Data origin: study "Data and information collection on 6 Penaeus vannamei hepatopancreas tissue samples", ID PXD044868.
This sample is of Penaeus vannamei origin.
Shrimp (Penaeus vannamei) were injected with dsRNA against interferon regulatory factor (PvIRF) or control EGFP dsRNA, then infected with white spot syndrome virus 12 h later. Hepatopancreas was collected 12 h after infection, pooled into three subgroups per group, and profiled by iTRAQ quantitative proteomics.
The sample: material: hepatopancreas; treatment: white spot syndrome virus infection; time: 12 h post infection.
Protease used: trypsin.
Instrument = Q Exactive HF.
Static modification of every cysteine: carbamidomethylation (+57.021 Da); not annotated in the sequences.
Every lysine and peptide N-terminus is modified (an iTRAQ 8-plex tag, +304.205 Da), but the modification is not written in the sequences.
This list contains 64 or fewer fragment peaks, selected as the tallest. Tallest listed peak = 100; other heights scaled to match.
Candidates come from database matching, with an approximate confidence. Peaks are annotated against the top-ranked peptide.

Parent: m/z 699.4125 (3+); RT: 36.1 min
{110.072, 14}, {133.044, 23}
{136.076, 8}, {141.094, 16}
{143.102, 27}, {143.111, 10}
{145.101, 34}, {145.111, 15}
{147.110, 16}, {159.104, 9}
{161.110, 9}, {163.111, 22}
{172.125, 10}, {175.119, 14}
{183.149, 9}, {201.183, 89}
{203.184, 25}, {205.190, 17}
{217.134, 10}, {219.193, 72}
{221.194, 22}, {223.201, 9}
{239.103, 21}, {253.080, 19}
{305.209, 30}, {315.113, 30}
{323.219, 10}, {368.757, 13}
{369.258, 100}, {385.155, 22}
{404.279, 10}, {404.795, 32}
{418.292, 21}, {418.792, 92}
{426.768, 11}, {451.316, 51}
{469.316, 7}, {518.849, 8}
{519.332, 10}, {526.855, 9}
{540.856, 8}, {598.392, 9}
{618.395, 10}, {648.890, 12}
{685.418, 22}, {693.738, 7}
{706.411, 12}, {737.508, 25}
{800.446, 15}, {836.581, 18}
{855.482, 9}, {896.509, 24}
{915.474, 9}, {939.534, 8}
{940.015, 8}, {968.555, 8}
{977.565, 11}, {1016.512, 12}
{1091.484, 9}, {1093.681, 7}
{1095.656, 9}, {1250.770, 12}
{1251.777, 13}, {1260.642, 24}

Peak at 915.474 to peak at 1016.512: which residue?
The observed gap, 101.038, agrees with the residue mass of threonine (T), 101.048.

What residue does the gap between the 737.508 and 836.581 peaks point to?
Gap of 99.073 observed, consistent with residue mass 99.068 for valine (V).

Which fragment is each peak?
451.32 is y1; 598.39 is y2; 685.42 is y3; 800.45 is y4; 915.47 is y5; 1016.51 is y6; 1260.64 is y8; 737.51 is b1; 369.26 is b1^2+; 836.58 is b2; 418.79 is b2^2+; 540.86 is b4^2+; 648.89 is b6^2+; 706.41 is b7^2+; 693.74 is p-NH3^3+

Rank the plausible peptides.
#1 KVPFTDDSFK	99%

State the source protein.
Alanine--tRNA ligase (C7M84_024675, A0A3R7PZK5), residues 507 to 516.

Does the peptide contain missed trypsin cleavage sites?
The missed-cleavage count is 1, with no cut after K1.